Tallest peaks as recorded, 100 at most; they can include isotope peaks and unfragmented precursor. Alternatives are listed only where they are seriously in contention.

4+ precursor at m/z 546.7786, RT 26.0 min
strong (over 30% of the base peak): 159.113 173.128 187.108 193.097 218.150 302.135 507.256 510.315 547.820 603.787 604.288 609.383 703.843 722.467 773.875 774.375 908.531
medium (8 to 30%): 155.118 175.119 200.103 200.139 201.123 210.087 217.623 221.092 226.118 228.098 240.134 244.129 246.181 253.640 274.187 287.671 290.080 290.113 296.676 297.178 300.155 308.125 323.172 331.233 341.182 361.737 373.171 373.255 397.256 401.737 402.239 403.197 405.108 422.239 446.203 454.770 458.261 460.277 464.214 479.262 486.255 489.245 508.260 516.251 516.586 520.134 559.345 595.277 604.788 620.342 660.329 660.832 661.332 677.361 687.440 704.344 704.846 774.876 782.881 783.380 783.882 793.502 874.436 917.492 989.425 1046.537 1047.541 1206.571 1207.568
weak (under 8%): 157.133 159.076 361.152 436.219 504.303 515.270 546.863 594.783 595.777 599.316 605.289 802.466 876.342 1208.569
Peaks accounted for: 218.150 [y2 +AK]; 331.233 [y3 +L]; 460.277 [y4 +E]; 559.345 [y5 +V]; 687.440 [y6 +K]; 802.466 [y7 +D]; 401.737 [y7^2+]; 917.492 [y8 +D]; 1046.537 [y9 +E]; 1206.571 [y10 +C[+57.0215]]; 603.787 [y10^2+]; 660.329 [y11^2+ +L]; 703.843 [y12^2+ +S]; 782.881 [y14^2+ +GT]; 200.139 [b2 +AK]; 507.256 [b5 +GYS]; 620.342 [b6 +I]; 677.361 [b7 +G]; 201.123 [y2-17]; 594.783 [y10-18^2+]; 595.277 [y10-17^2+]; 773.875 [y14-18^2+]; 240.134 [b3-17]; 403.197 [b4-17]; 489.245 [b5-18]; 479.262 [a5]; 290.113 [GYS-18 internal]; 308.125 [GYS internal]; 361.152 [SLC[+57.0215] internal]; 405.108 [C[+57.0215]ED internal]; 436.219 [KGYS internal]; 520.134 [C[+57.0215]EDD internal]; 402.239 [y7^2+ isotope]; 508.260 [b5 isotope]; 595.777 [y10-17^2+ isotope]; 604.288 [y10^2+ isotope]; 604.788 [y10^2+ 2nd isotope]; 605.289 [y10^2+ 3rd isotope]; 660.832 [y11^2+ isotope]; 661.332 [y11^2+ 2nd isotope]; 704.344 [y12^2+ isotope]; 704.846 [y12^2+ 2nd isotope]; 774.375 [y14-18^2+ isotope]; 774.876 [y14-18^2+ 2nd isotope]; 783.380 [y14^2+ isotope]; 783.882 [y14^2+ 2nd isotope]; 1047.541 [y9 isotope]; 1207.568 [y10 isotope]; 1208.569 [y10 2nd isotope]
Possible identities:
1) AKGYSIGTSLC[+57.0215]EDDKVELAK: almost certain
Precursor error: +3.3 ppm
Intensity explained: 48%
From protein: Phosphoglycerate kinase (pgk, A3DBQ0)
Location: 232-251
Protein's organism: Acetivibrio thermocellus
Measured neutral mass: 2183.085 Da
Order not fixed by the main ion series: A1-K2, G3-S5, A19-K20

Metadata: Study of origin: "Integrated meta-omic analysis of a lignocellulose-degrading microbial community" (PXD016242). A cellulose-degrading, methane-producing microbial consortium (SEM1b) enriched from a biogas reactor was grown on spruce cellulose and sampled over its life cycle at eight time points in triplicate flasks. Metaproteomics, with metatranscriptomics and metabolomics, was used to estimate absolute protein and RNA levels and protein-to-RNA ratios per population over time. Protein digestion was performed with trypsin. Spectra from Q Exactive, fragmentation method HCD.